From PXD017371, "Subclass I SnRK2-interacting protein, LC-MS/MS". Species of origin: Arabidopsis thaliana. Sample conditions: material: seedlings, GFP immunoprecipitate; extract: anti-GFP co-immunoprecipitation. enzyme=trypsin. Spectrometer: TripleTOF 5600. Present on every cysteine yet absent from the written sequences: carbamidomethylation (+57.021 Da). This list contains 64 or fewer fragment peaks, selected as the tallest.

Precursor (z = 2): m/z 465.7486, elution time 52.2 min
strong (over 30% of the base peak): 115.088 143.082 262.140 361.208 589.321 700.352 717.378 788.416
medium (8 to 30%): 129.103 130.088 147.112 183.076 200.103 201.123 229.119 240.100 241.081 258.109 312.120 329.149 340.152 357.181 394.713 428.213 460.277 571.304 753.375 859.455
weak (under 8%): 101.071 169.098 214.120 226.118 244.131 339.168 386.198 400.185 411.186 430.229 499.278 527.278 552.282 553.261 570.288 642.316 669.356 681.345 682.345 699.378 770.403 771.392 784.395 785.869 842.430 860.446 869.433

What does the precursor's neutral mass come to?
(m/z − 1.00728) × 2 = 929.483 Da.

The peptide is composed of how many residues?
The peptide is 9 residues long.

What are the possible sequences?
AAAQEVVDK (almost certain)

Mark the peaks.
mz,ion
101.07,imm. Q
115.09,a2
129.10,y1-H2O
130.09,y1-NH3
143.08,b2
147.11,y1
200.10,internal AQ
201.12,internal EV-CO
214.12,b3
229.12,internal EV
240.10,internal QE-H2O
244.13,y2-H2O
258.11,internal QE
262.14,y2
361.21,y3
386.20,y7-NH3++
394.71,y7++
400.19,internal AAQE
428.21,internal AQEV
430.23,y8++
460.28,y4
552.28,b6-H2O
553.26,b6-NH3
570.29,b6
571.30,y5-H2O
589.32,y5
669.36,b7
699.38,y6-H2O
700.35,y6-NH3
717.38,y6
770.40,y7-H2O
771.39,y7-NH3
784.40,b8
788.42,y7
842.43,y8-NH3
859.46,y8